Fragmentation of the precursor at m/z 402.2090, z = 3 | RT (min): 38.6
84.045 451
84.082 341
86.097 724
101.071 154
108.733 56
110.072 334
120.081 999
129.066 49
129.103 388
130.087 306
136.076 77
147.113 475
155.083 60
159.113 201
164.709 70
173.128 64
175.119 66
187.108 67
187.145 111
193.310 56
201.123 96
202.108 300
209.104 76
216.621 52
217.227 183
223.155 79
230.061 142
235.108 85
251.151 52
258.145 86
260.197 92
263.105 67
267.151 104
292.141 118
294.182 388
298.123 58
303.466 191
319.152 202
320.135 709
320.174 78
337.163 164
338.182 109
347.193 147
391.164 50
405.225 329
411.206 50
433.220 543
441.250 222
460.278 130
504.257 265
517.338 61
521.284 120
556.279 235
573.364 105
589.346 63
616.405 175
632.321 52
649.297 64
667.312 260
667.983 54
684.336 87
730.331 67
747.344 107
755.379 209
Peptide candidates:
1) QAHIAQDFFK	99%
PTMs: none | Monoisotopic mass: 1203.6037 Da | Error: +1.3 ppm | Intensity explained: 69% | Protein: Uncharacterized protein, isoform G (Dmel\CG12065, A0A6H2EDG9) | Location: 177-186 | Neutral mass: 1203.605 Da | Residues the ladder does not order: Q1-H3
Peaks accounted for: 120.081 = imm F, 86.097 = imm L/I, 320.135 = b3-NH3, 433.220 = b4-NH3, 147.113 = y1, 84.045 = imm Q-NH3, 129.103 = y1-H2O, 294.182 = y2, 84.082 = imm K-NH3, 110.072 = imm H, 130.087 = y1-NH3, 504.257 = b5-NH3, 667.312 = y5-NH3, 556.279 = y4, 441.250 = y3, 755.379 = y6, 319.152 = b3-H2O, 337.163 = b3, 101.071 = a1, 521.284 = b5, 747.344 = b7-NH3, 684.336 = y5, 235.108 = int. DF-CO, 223.155 = int. HI-CO, 209.104 = int. AH, 263.105 = int. DF, 632.321 = b6-NH3, 216.621 = b4-H2O^2, 251.151 = int. HI, 391.164 = int. QDF

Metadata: Material from Drosophila melanogaster was analysed. Experimental condition: material: cultured cells; medium: Schneider's Drosophila medium; time: 48 h. The digesting enzyme was trypsin. Data were collected with HCD fragmentation on Q Exactive HF.